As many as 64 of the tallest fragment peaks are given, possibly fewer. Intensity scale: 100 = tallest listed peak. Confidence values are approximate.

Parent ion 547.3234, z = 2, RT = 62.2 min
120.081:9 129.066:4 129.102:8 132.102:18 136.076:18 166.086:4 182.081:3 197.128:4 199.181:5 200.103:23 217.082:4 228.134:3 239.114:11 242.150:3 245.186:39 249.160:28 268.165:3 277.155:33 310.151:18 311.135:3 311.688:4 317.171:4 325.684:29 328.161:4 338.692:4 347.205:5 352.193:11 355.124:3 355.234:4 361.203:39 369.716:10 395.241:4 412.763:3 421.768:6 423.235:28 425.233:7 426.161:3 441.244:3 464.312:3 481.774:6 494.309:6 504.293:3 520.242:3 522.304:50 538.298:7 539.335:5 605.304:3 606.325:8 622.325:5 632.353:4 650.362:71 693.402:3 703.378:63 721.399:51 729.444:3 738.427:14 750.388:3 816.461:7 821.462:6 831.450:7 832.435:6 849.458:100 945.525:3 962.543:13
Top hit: THALVQAQLI - 99%
Elemental formula: C49H84N14O14 | Matched intensity: 65% | Bonds covered: 8 of 9 | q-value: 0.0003 | From protein: Peroxisomal acyl-coenzyme A oxidase 2 (ACOX2, Q99424) | Location: 200-209 | Taxon: Homo sapiens | Order not fixed by the main ion series: T1-H2
Fragment matches: 132.102 [y1] | 245.186 [y2] | 239.114 [b2] | 310.151 [b3] | 423.235 [b4] | 522.304 [b5] | 650.362 [b6] | 325.684 [b6^2+] | 721.399 [b7] | 361.203 [b7^2+] | 849.458 [b8] | 425.233 [b8^2+] | 962.543 [b9] | 481.774 [b9^2+] | 355.234 [y3-H2O] | 504.293 [b5-H2O] | 632.353 [b6-H2O] | 317.171 [b6-NH3^2+] | 831.450 [b8-H2O] | 832.435 [b8-NH3] | 395.241 [a4] | 494.309 [a5] | 693.402 [a7] | 821.462 [a8] | 200.103 [internal-QA] | 228.134 [internal-VQ] | 242.150 [internal-QL] | 328.161 [internal-QAQ] | 441.244 [internal-QAQL]

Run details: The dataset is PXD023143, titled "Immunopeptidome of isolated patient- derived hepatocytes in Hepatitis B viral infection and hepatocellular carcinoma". Organism(s): Homo sapiens. The sample: extract: HLA-I bound peptides (immunoprecipitation). Sample preparation did not include digestion with a protease. Mass spectrometer: Orbitrap Fusion Lumos. Fragmentation method: HCD.